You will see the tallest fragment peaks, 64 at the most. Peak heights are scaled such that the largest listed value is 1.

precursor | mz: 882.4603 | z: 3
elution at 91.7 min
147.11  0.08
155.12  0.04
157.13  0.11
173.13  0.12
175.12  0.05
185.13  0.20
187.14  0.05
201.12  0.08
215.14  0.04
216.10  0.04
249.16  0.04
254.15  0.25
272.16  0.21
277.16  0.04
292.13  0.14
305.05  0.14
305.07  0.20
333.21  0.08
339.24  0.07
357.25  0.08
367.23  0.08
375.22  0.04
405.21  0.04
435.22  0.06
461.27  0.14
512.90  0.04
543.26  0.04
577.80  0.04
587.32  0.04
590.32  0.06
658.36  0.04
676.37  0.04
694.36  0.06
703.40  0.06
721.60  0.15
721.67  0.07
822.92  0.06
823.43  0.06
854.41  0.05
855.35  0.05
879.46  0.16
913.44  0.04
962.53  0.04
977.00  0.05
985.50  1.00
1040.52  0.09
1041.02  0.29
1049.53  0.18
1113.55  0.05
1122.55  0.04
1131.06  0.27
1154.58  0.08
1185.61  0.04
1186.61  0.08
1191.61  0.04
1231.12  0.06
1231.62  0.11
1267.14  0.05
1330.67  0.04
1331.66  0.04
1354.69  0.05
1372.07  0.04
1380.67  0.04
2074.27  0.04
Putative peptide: LASLYQPDLASRPWTQDIEGASVK
Match confidence: near certain
PTMs: none; Chemical formula: C118H185N31O38; Monoisotopic mass: 2644.3497 Da; Mass error: +3.5 ppm; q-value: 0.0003; Protein: Semaphorin-4B (Sema4b, Q62179); Protein positions: 539-562; Species: Mus musculus
What each peak is:
147.11  0.08 y1
155.12  0.04 n/a
157.13  0.11 a2
173.13  0.12 internal-SL-28
175.12  0.05 n/a
185.13  0.20 b2
187.14  0.05 n/a
201.12  0.08 internal-SL
215.14  0.04 n/a
216.10  0.04 internal-GAS
249.16  0.04 internal-LY-28
254.15  0.25 b3-18
272.16  0.21 b3
277.16  0.04 internal-LY
292.13  0.14 internal-YQ
305.05  0.14 n/a
305.07  0.20 n/a
333.21  0.08 y3
339.24  0.07 n/a
357.25  0.08 n/a
367.23  0.08 b4-18
375.22  0.04 n/a
405.21  0.04 internal-LYQ
435.22  0.06 internal-ASLY
461.27  0.14 y5
512.90  0.04 n/a
543.26  0.04 n/a
577.80  0.04 n/a
587.32  0.04 n/a
590.32  0.06 y6
658.36  0.04 b12^2+
676.37  0.04 b6
694.36  0.06 n/a
703.40  0.06 y7
721.60  0.15 n/a
721.67  0.07 n/a
822.92  0.06 y15^2+
823.43  0.06 y15^2+ M+1
854.41  0.05 n/a
855.35  0.05 n/a
879.46  0.16 y16^2+
913.44  0.04 n/a
962.53  0.04 n/a
977.00  0.05 y18-17^2+
985.50  1.00 y18^2+
1040.52  0.09 y19-18^2+
1041.02  0.29 y19-17^2+
1049.53  0.18 y19^2+
1113.55  0.05 n/a
1122.55  0.04 y20-17^2+
1131.06  0.27 y20^2+
1154.58  0.08 n/a
1185.61  0.04 n/a
1186.61  0.08 n/a
1191.61  0.04 n/a
1231.12  0.06 y22^2+
1231.62  0.11 y22^2+ M+1
1267.14  0.05 n/a
1330.67  0.04 y12
1331.66  0.04 n/a
1354.69  0.05 n/a
1372.07  0.04 n/a
1380.67  0.04 n/a
2074.27  0.04 n/a

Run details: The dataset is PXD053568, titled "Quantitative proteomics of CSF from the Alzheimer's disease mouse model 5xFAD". Sampled organism(s): Mus musculus. The proteins underwent trypsin digestion. Spectra were acquired by HCD fragmentation; the instrument was Q Exactive HF.